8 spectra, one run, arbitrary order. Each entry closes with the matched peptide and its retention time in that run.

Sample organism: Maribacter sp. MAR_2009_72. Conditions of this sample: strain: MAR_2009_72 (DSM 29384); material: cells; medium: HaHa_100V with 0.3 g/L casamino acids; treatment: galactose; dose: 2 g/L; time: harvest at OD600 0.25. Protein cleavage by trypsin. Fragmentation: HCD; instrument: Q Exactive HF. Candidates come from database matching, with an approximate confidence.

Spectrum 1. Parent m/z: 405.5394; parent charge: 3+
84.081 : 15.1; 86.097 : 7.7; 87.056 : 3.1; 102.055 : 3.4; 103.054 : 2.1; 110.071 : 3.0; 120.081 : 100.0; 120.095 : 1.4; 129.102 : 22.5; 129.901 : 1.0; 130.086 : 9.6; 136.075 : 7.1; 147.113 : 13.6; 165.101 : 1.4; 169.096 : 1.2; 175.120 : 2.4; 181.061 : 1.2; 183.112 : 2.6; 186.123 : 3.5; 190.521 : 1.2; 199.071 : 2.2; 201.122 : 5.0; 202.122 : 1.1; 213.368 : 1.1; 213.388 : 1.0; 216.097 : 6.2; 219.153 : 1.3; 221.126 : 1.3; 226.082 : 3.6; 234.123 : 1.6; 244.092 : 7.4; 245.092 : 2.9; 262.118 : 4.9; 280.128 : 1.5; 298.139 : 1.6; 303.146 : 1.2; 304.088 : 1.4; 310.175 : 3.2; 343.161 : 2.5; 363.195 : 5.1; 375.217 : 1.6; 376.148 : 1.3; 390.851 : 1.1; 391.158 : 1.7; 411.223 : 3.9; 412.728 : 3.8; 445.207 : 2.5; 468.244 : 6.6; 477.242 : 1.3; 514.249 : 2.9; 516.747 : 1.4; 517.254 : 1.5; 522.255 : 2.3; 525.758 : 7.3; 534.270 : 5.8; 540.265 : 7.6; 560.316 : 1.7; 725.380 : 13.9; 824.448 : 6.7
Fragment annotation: {"y1 +K": 147.113, "y2 +Y": 310.175, "y3 +T": 411.223, "y4 +E": 540.265, "y6 +GK": 725.380, "y6++": 363.195, "y7 +V": 824.448, "y7++": 412.728, "y9++ +NE": 534.270, "b2 +FN": 262.118, "b3 +E": 391.158, "y1-H2O": 129.102, "y1-NH3": 130.086, "y4-H2O": 522.255, "y8-H2O++": 468.244, "b2-NH3": 245.092, "a2": 234.123, "GK internal": 186.123, "NE-CO internal": 216.097, "NE-H2O internal": 226.082, "NE internal": 244.092, "NEV internal": 343.161, "immonium K-NH3": 84.081, "immonium N": 87.056, "immonium E": 102.055, "immonium F": 120.081, "immonium Y": 136.075}
Putative peptide: FNEVGKETYK
Chance of being right: 99%
Eluted at 20.3 min

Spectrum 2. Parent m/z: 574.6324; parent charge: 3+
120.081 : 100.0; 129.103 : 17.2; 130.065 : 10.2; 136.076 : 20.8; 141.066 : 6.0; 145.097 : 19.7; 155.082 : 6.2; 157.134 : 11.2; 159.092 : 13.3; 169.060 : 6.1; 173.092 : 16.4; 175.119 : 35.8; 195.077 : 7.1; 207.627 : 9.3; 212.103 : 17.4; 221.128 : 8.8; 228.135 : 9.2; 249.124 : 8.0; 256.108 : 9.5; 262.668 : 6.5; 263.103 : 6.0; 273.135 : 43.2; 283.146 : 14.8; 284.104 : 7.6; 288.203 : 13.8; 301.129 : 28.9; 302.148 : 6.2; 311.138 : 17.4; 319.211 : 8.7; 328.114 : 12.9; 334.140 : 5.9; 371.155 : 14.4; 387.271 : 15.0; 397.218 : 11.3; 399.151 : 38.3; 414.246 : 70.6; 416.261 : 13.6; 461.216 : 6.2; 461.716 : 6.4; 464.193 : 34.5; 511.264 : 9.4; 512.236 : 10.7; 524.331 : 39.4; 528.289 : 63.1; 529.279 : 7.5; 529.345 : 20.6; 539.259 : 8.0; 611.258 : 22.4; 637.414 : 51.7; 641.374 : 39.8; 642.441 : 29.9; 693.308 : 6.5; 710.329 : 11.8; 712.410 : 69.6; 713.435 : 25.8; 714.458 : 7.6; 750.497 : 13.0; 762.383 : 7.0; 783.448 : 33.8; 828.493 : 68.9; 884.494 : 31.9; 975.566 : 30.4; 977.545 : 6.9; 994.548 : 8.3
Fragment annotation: {"y1 +R": 175.119, "y4 +PAA": 414.246, "y4++": 207.627, "y5 +N": 528.289, "y6 +I": 641.374, "y7 +A": 712.410, "y8 +A": 783.448, "y9 +T": 884.494, "b2 +NW": 301.129, "b3 +Y": 464.193, "b4 +F": 611.258, "b5 +V": 710.329, "y4-NH3": 397.218, "y5-NH3": 511.264, "y10-H2O": 994.548, "b2-NH3": 284.104, "b5-NH3": 693.308, "a2": 273.135, "TA-CO internal": 145.097, "TA-H2O internal": 155.082, "TA internal": 173.092, "NP internal": 212.103, "VQ internal": 228.135, "YF-CO internal": 283.146, "YF internal": 311.138, "immonium F": 120.081, "immonium Y": 136.076, "immonium W": 159.092}
Putative peptide: NWYFVQTAAINPAAR
Chance of being right: 99%
Eluted at 61.4 min

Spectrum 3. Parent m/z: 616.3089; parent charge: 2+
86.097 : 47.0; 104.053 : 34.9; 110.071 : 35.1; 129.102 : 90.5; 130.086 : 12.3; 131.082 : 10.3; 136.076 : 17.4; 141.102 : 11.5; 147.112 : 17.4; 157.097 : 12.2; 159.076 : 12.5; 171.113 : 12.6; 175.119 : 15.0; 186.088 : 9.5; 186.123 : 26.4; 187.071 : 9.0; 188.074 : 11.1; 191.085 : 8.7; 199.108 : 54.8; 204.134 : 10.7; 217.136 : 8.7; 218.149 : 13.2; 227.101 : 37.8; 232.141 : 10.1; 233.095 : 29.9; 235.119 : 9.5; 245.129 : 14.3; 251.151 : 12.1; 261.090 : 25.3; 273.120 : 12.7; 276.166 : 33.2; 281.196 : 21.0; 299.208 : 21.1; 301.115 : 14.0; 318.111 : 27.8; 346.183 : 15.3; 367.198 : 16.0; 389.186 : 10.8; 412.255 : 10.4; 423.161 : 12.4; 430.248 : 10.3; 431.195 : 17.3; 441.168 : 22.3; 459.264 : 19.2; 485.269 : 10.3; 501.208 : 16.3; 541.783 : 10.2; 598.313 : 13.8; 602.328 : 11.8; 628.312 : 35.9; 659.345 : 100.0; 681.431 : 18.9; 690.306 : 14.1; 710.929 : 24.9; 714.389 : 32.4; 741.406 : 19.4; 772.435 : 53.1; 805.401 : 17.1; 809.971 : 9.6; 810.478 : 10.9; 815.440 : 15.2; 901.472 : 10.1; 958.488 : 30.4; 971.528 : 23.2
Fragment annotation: {"y1 +K": 147.112, "y2 +G": 204.134, "y3 +Y": 367.198, "y6 +PHI": 714.389, "y7 +T": 815.440, "y9 +GV": 971.528, "b2 +ME": 261.090, "b3 +G": 318.111, "y1-H2O": 129.102, "y1-NH3": 130.086, "y2-H2O": 186.123, "y10-H2O++": 541.783, "a2": 233.095, "immonium L/I": 86.097, "immonium M": 104.053, "immonium H": 110.071, "immonium Y": 136.076}
Putative peptide: MEGVTPHIYGK
Chance of being right: 99%
Eluted at 31.3 min

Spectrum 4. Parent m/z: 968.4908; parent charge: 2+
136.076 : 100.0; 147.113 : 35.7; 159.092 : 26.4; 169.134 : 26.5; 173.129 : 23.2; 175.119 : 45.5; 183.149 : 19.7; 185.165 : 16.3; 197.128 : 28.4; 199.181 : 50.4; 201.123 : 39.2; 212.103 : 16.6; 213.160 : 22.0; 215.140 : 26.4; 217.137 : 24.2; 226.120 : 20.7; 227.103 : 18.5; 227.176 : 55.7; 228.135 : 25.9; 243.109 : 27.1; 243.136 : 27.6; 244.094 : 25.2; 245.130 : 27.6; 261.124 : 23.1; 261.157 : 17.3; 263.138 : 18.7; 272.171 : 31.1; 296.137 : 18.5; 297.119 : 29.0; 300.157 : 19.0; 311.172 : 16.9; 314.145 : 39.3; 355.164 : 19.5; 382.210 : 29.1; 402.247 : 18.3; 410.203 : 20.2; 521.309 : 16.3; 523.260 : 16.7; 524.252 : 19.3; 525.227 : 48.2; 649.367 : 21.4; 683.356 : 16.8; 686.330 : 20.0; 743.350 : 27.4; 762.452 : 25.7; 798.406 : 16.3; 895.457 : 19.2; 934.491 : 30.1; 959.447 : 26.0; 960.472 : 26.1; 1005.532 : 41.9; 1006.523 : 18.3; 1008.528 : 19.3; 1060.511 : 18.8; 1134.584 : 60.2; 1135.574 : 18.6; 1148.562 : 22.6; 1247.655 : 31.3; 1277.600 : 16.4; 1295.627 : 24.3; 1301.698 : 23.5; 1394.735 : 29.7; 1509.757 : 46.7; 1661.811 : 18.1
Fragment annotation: {"y1 +K": 147.113, "y5": 521.309, "y7 +GA": 649.367, "y8 +I": 762.452, "y10 +GD": 934.491, "y11 +A": 1005.532, "y12 +E": 1134.584, "y13 +I": 1247.655, "y14 +F": 1394.735, "y15 +D": 1509.757, "b2 +QN": 243.109, "b3 +A": 314.145, "y18-H2O++": 895.457, "b3-H2O": 296.137, "b3-NH3": 297.119, "b4-NH3": 410.203, "b5-H2O": 524.252, "b5-NH3": 525.227, "AVG internal": 228.135, "AGD internal": 244.094, "AID internal": 300.157}
Putative peptide: QNAIDFIEAGDIGAAVGFK
Chance of being right: 99%
Eluted at 85.0 min

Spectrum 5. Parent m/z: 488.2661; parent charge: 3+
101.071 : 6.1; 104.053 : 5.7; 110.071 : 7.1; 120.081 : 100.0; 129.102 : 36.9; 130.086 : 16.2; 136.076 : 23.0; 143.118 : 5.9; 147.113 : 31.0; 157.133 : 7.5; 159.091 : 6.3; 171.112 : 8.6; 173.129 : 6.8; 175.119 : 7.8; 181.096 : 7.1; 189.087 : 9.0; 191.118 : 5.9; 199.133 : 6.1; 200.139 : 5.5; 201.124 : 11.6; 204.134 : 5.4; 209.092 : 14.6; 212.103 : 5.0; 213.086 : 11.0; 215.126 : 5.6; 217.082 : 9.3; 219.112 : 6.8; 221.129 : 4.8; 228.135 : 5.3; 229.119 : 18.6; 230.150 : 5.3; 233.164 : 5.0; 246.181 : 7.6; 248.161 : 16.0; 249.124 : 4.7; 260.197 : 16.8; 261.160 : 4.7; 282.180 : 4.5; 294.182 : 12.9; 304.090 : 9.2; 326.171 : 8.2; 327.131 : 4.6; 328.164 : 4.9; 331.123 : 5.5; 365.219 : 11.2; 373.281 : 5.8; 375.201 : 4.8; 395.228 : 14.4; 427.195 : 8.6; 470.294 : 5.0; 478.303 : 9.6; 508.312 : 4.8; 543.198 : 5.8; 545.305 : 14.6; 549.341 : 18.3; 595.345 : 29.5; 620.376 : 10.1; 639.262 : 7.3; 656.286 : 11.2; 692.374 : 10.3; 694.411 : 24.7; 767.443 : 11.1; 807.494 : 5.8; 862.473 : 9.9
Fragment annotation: {"y1 +K": 147.113, "y2 +T": 248.161, "y3 +F": 395.228, "y4 +I": 508.312, "y5 +S": 595.345, "y6 +V": 694.411, "y7 +L": 807.494, "b2 +SE": 217.082, "b3 +N": 331.123, "b5 +PD": 543.198, "b6 +L": 656.286, "y1-H2O": 129.102, "y1-NH3": 130.086, "y2-H2O": 230.150, "b6-NH3": 639.262, "a2": 189.087, "SI-CO internal": 173.129, "SI internal": 201.124, "NP internal": 212.103, "PD internal": 213.086, "FT-CO internal": 221.129, "DL internal": 229.119, "IF-CO internal": 233.164, "FT internal": 249.124, "IF internal": 261.160, "PDL internal": 326.171, "NPD internal": 327.131, "immonium F": 120.081}
Putative peptide: SENPDLLVSIFTK
Chance of being right: 99%
Eluted at 72.9 min

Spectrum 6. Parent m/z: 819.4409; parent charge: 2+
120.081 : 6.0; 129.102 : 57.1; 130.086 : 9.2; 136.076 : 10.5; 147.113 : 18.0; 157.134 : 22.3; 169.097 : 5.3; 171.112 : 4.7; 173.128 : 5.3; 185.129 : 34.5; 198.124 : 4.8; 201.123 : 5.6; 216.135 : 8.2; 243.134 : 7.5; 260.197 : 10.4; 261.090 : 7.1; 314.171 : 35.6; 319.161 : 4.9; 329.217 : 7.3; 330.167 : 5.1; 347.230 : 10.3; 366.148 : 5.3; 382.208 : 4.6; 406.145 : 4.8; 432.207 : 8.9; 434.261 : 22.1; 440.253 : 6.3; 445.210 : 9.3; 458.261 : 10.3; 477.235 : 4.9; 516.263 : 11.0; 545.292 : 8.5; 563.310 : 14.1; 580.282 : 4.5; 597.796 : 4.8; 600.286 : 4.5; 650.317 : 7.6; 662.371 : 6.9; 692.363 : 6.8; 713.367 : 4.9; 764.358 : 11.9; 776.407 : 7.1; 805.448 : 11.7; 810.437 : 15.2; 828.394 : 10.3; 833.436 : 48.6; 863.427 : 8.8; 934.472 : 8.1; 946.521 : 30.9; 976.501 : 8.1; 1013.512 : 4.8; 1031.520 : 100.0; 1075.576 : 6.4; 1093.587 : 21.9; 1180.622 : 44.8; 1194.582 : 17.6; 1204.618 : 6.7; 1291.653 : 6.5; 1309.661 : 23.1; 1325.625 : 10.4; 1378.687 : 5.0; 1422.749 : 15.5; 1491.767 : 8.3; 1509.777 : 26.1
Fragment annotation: {"y1 +K": 147.113, "y2 +L": 260.197, "y3 +S": 347.230, "y4 +S": 434.261, "y6 +VE": 662.371, "y7 +N": 776.407, "y8 +G": 833.436, "y9 +L": 946.521, "y10 +F": 1093.587, "y11 +S": 1180.622, "y12 +E": 1309.661, "y13 +L": 1422.749, "y14 +S": 1509.777, "b2 +KS": 216.135, "b3 +L": 329.217, "b4 +E": 458.261, "b5 +S": 545.292, "b6 +F": 692.363, "b7 +L": 805.448, "b9 +GN": 976.501, "b10 +V": 1075.576, "b11 +E": 1204.618, "b12 +S": 1291.653, "b13 +S": 1378.687, "b14 +L": 1491.767, "y1-H2O": 129.102, "y1-NH3": 130.086, "b2-H2O": 198.124, "b4-H2O": 440.253, "parent-H2O++": 810.437, "LG internal": 171.112, "SL-CO internal": 173.128, "SL internal": 201.123, "LE internal": 243.134, "SLE internal": 330.167, "LESF internal": 477.235, "immonium F": 120.081}
Putative peptide: KSLESFLGNVESSLK
Chance of being right: 99%
Probably mixed in: ALEMYPAVNSMIDGK (2+, m/z 819.90): b2 185.129, b3 314.171, y3 319.161, b4 445.210, y6 650.317, y7 764.358, y8 863.427, y9 934.472, y10 1031.520, y11 1194.582, y12 1325.625
Eluted at 61.3 min

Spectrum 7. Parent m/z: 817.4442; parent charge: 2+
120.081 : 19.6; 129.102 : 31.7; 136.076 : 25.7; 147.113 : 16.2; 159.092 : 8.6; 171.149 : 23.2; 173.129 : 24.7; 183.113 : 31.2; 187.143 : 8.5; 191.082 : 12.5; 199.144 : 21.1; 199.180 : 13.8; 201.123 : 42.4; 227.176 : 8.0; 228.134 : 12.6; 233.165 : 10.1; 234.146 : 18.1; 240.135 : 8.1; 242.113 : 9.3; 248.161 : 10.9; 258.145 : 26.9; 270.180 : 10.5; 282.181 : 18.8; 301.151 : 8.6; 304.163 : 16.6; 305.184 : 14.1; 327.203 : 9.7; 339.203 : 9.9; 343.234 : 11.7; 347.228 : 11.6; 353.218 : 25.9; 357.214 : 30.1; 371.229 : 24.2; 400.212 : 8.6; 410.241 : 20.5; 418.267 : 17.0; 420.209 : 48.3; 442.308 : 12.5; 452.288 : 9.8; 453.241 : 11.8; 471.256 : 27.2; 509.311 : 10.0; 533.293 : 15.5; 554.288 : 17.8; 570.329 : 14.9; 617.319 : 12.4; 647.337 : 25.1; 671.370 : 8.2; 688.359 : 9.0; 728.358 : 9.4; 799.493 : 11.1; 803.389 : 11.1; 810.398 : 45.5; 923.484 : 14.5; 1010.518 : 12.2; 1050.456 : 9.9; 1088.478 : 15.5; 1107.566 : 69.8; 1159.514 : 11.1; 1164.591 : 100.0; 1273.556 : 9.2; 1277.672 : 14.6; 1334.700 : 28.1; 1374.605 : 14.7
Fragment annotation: {"y1 +K": 147.113, "y2 +S": 234.146, "y3 +A": 305.184, "y4 +D": 420.209, "y5 +I": 533.293, "y6 +N": 647.337, "y7 +Y": 810.398, "y8 +I": 923.484, "y9 +S": 1010.518, "y10 +P": 1107.566, "y10++": 554.288, "y11 +G": 1164.591, "y12 +L": 1277.672, "y13 +G": 1334.700, "b2 +VT": 201.123, "b4 +VG": 357.214, "y1-H2O": 129.102, "y8-H2O++": 453.241, "b2-H2O": 183.113, "b3-H2O": 282.181, "b4-H2O": 339.203, "b5-H2O": 452.288, "b6-H2O": 509.311, "a2": 173.129, "NI internal": 228.134, "TVG-H2O internal": 240.135, "GPS internal": 242.113, "TVG internal": 258.145, "VGL internal": 270.180, "VGLG internal": 327.203, "TVGL internal": 371.229, "immonium Y": 136.076}
Putative peptide: VTVGLGPSIYNIDASK
Chance of being right: 85%
Could also be: VTVGLGPSIYNLDASK - 15%
Eluted at 58.7 min

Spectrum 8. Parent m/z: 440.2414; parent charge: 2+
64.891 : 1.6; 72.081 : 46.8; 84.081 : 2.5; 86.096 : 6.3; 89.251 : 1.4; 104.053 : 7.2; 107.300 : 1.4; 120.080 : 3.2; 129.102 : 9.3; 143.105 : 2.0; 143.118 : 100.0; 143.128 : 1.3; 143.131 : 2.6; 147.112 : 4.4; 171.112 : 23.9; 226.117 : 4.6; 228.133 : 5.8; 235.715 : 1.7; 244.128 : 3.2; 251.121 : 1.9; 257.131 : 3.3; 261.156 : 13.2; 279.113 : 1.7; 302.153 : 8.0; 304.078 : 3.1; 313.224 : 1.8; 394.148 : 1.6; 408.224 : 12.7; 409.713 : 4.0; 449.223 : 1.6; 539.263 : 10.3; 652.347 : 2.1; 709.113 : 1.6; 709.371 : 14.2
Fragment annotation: {"y1 +K": 147.112, "y2 +N": 261.156, "y3 +F": 408.224, "y4 +M": 539.263, "y5 +L": 652.347, "y6 +G": 709.371, "b2 +AV": 171.112, "b3 +G": 228.133, "y1-H2O": 129.102, "y2-NH3": 244.128, "a2": 143.118, "MF-CO internal": 251.121, "MF internal": 279.113, "GLM internal": 302.153, "GLMF internal": 449.223, "immonium V": 72.081, "immonium K-NH3": 84.081, "immonium L/I": 86.096, "immonium M": 104.053, "immonium F": 120.080}
Putative peptide: AVGLMFNK
Chance of being right: 99%
Eluted at 41.4 min